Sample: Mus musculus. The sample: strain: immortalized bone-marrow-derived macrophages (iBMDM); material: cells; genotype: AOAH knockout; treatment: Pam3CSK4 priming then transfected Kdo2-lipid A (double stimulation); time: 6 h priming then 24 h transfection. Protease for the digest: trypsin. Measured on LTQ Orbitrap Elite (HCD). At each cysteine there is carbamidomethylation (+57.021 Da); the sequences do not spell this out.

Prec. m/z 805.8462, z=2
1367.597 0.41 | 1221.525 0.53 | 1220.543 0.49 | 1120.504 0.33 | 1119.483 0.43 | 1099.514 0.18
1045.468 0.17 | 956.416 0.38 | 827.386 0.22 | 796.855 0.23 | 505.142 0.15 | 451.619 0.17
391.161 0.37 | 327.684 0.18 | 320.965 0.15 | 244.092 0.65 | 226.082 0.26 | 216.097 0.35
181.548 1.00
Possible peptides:
1. NEFTYEDYETTAK (strong, 90%)
Modifications: none
Monoisotopic mass: 1609.6784 Da
Mass error: -0.3 ppm
Share of listed intensity explained: 43%
Backbone bonds with an ion: 4 of 12
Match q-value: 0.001
Residues the ladder does not order: N1-E2, E6-K13
Peak assignments:
| m/z | ion |
|---|---|
| 216.097 | a2 |
| 226.082 | b2-H2O |
| 244.092 | b2 |
| 391.161 | b3 |
| 956.416 | y8 |
| 1119.483 | y9 |
| 1367.597 | y11 |